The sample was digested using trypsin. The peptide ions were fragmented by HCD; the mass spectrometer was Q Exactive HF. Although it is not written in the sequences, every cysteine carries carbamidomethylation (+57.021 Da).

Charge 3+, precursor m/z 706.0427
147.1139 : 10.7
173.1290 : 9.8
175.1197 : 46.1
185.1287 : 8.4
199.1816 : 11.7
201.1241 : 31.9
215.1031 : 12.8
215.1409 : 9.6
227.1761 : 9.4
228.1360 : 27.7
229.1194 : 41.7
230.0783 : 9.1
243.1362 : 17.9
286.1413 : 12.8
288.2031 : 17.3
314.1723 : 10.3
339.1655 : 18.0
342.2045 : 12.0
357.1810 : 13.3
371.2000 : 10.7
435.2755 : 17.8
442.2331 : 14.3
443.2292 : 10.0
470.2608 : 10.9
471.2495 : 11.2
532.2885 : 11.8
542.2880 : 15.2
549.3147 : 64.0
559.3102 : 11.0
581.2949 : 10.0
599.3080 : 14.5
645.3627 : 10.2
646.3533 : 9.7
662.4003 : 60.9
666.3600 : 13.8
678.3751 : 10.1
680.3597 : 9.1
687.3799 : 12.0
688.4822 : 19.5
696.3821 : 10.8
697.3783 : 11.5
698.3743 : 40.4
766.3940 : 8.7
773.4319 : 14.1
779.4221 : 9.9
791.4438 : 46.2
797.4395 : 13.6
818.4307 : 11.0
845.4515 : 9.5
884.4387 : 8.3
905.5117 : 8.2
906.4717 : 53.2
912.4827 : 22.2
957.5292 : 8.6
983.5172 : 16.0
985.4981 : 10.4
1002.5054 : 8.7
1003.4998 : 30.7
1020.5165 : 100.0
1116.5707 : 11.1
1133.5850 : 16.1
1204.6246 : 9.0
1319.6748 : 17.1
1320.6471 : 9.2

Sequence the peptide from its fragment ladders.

The precursor m/z of 706.0427 at charge 3+ translates to a neutral mass of 2115.106 Da.

y ladder, read from the C-terminal end, beginning with water plus a proton (19.018):
y1 175.1197: +156.1019 = R
y2 288.2031: +113.0834 = L/I
y3 435.2755: +147.0724 = F
y4 549.3147: +114.0392 = N
y5 662.4003: +113.0856 = L/I
y6 791.4438: +129.0435 = E
y7 906.4717: +115.0279 = D
y8 1020.5165: +114.0448 = N
y9 1133.5850: +113.0685 = L/I
y10 1204.6246: +71.0396 = A
Interval from the last y ion to the full peptide (MH+): 911.49 = a gap of unknown composition

The b ladder begins at 1.007 (a proton) and is read from the N-terminus:
b2 229.1194: +228.1121 = possibly D + L/I, or E + V, or M + P (order not shown)
b3 342.2045: +113.0851 = L/I
b4 471.2495: +129.0450 = E
b5 542.2880: +71.0385 = A
b 698.3743: +156.0863 = possibly R, or G + V (order not shown)
b 797.4395: +99.0652 = V
b 912.4827: +115.0432 = D
b 983.5172: +71.0345 = A

These steps get as far as <gap 228.1121>LEA<gap 156.0863>VDALNDELNFLR, leaving the gaps open. L stands for leucine or isoleucine, which have the same mass.

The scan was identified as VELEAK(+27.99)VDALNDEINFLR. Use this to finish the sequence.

228.1121: VE, 228.111 by calculation
156.0863: K(+27.99), 156.090 by calculation
Total: 2115.085 Da calculated, 2115.106 Da from the precursor.

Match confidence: 0.90
Assigned peaks: 175.1197 (y_1), 185.1287 (int. AL), 201.1241 (a_2), 215.1031 (int. VD), 215.1409 (int. EL-CO), 228.1360 (int. AK(+27.99)), 229.1194 (b_2), 230.0783 (int. ND), 243.1362 (int. EL), 286.1413 (int. VDA), 288.2031 (y_2), 314.1723 (int. LEA), 339.1655 (int. EAK(+27.99)-H2O), 342.2045 (b_3), 357.1810 (int. EAK(+27.99)), 435.2755 (y_3), 442.2331 (int. AK(+27.99)VD), 470.2608 (int. LEAK(+27.99)), 471.2495 (b_4), 532.2885 (y_4-NH3), 542.2880 (b_5), 549.3147 (y_4), 645.3627 (y_5-NH3), 662.4003 (y_5), 680.3597 (b_6-H2O), 698.3743 (b_6), 773.4319 (y_6-H2O), 779.4221 (b_7-H2O), 791.4438 (y_6), 797.4395 (b_7), 906.4717 (y_7), 912.4827 (b_8), 983.5172 (b_9), 1002.5054 (y_8-H2O), 1003.4998 (y_8-NH3), 1020.5165 (y_8), 1116.5707 (y_9-NH3), 1133.5850 (y_9), 1204.6246 (y_10), 1319.6748 (y_11)